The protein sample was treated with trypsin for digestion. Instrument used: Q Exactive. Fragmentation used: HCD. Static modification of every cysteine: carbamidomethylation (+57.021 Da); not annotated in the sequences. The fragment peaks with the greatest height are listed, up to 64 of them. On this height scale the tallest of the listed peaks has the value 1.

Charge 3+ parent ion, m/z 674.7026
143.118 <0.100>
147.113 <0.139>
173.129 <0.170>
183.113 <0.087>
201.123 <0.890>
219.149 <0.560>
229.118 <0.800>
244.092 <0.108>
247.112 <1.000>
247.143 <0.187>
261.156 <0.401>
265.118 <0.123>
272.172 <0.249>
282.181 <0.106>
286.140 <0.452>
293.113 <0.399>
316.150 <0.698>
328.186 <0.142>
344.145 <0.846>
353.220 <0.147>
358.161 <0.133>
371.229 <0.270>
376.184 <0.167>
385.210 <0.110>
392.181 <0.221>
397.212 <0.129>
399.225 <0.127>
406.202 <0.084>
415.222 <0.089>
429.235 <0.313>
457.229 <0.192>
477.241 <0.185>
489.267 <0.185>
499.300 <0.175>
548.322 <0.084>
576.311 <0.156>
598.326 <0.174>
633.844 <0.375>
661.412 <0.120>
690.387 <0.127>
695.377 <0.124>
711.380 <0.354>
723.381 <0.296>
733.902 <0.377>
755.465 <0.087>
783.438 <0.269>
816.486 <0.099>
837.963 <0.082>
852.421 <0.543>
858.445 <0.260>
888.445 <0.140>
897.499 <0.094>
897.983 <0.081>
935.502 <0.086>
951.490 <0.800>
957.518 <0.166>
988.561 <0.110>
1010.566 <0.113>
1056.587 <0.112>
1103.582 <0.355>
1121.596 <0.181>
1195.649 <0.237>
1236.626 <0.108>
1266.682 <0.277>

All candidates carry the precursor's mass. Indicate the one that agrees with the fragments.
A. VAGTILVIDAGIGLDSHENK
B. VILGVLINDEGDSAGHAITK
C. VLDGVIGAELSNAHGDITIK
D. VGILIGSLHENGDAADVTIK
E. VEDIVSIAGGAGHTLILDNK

Select E (VEDIVSIAGGAGHTLILDNK). Looking at matched b and y ions, we get 3 for A, 1 for B, 4 for C, 1 for D and 17 for E.

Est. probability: 99%
Peak assignments: 147.113 -> y1, 201.123 -> a2, 229.118 -> b2, 261.156 -> y2, 316.150 -> a3, 328.186 -> int(DIV), 344.145 -> b3, 358.161 -> int(EDI), 371.229 -> int(VSIA), 376.184 -> y3, 415.222 -> int(DIVS), 429.235 -> a4, 457.229 -> b4, 489.267 -> y4, 598.326 -> y12++, 633.844 -> y13++, 690.387 -> y14++, 733.902 -> y15++, 783.438 -> y16++, 816.486 -> y7, 897.499 -> y18++, 1010.566 -> y9, 1121.596 -> y11-NH3, 1195.649 -> y12, 1266.682 -> y13
Further peaks fit a co-eluting peptide: IDGIVEFVASGSR/2 at m/z 675.36, with 286.140 -> b3, 399.225 -> b4, 406.202 -> y4, 477.241 -> y5, 576.311 -> y6, 723.381 -> y7, 852.421 -> y8, 951.490 -> y9, 1236.626 -> y12